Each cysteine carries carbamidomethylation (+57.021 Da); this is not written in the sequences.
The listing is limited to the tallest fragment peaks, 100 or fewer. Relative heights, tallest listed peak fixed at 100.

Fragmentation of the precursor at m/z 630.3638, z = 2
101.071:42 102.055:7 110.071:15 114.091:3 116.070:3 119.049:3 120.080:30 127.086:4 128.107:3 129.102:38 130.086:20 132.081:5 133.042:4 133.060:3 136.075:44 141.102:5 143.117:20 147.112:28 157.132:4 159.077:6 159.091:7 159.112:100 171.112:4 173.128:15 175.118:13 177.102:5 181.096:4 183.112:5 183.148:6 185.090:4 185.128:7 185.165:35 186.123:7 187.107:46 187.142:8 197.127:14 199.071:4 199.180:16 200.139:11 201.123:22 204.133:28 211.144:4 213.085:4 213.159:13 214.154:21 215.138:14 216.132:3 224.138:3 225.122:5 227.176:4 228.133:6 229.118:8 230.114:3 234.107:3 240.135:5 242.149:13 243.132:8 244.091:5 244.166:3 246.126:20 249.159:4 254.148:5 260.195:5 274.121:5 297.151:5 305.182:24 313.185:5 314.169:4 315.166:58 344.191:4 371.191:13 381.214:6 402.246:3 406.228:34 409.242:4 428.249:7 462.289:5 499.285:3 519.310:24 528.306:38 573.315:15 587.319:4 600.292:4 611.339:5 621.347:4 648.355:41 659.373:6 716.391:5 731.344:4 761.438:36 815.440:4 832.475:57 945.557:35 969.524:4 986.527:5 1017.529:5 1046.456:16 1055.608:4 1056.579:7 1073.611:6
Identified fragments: none made
What it could be: no peptide assigned

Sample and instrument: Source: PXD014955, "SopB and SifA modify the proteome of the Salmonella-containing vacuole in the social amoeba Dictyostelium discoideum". Species listed for the study: Dictyostelium discoideum and Salmonella enterica subsp. enterica serovar Typhimurium str. 14028S. Conditions of this sample: fraction: gel slice 3. Protein cleavage by trypsin. The fragmentation method was HCD, and the measurements were made on Q Exactive.